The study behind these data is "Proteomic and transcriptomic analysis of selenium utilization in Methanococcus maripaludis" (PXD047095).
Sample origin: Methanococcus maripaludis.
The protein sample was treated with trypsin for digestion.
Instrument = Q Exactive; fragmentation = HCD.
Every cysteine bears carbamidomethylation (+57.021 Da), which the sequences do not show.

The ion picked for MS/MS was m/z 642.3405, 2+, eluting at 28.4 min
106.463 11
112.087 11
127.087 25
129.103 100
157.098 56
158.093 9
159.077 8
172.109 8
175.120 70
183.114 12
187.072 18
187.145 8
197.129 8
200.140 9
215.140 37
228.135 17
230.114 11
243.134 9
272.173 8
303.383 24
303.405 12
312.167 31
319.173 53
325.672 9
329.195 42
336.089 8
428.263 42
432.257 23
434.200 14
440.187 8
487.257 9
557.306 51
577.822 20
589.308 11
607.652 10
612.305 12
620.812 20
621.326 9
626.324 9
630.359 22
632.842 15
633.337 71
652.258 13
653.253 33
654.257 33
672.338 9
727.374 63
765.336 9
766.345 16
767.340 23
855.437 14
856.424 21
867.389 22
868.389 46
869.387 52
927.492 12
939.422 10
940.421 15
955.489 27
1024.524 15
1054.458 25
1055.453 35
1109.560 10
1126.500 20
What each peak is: y1 (175.120); y3 (329.195); y4 (428.263); y5 (557.306); y6 (672.338); y11 2+ (577.822); b2 (243.134); b7 (727.374); b8 (856.424); b9 (955.489); b11 (1109.560); y1-NH3 (158.093); y3-NH3 (312.167); y10-NH3 (1024.524); a2 (215.140); a9 (927.492); precursor-H2O 2+ (633.337); immonium R-NH3 (112.087)
Possible sequences:
1) EIAAARN(deam)EVPGR (prob. 99%)
PTMs: deamidation on N7
Matched intensity: 37%
Bond coverage: 7 of 11
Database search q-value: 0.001
Observed mass: 1282.666 Da
Residues whose order the peaks leave open: A3-R6, P10-G11